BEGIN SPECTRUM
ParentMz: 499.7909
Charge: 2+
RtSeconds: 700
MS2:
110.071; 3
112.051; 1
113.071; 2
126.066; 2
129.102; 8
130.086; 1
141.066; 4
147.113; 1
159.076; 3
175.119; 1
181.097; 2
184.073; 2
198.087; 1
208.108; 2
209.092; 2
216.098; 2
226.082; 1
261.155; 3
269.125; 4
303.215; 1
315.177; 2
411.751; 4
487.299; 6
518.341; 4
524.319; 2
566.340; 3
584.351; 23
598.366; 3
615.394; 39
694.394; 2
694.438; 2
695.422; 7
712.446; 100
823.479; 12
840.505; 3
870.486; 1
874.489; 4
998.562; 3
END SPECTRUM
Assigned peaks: 129.102: y1-H2O; 130.086: y1-NH3; 141.066: b2-H2O; 147.113: y1; 159.076: b2; 198.087: int. SQ-H2O; 216.098: int. SQ; 269.125: b3-H2O; 303.215: y2; 411.751: y7-H2O 2+; 518.341: y4; 566.340: int. PPSKR; 598.366: y5-NH3; 615.394: y5; 694.438: y6-H2O; 695.422: y6-NH3; 712.446: y6; 823.479: y7-NH3; 840.505: y7
Sequences that fit:
1. ASQPPSKRK 99%
Mods: none | Molecular formula: C42H75N15O13 | Intensity explained: 76% | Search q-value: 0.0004 | From protein: Splicing factor 3B subunit 1 (SF3B1, O75533) | Species: Homo sapiens | Measured neutral mass: 997.567 Da | Residues whose order the peaks leave open: A1-S2, S6-K7

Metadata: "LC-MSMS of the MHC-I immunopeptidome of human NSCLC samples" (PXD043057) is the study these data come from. Sample species: Homo sapiens. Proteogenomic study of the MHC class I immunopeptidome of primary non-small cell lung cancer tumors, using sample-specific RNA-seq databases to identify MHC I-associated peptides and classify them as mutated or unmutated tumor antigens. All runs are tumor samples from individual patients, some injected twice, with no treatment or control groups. Conditions of this sample: material: lung tumor tissue; clinical group: non-small cell lung carcinoma; extract: MHC class I immunoprecipitation (W6/32), eluted peptides. No digest: the peptides were measured without adding a protease. Spectra were acquired on orbitrap.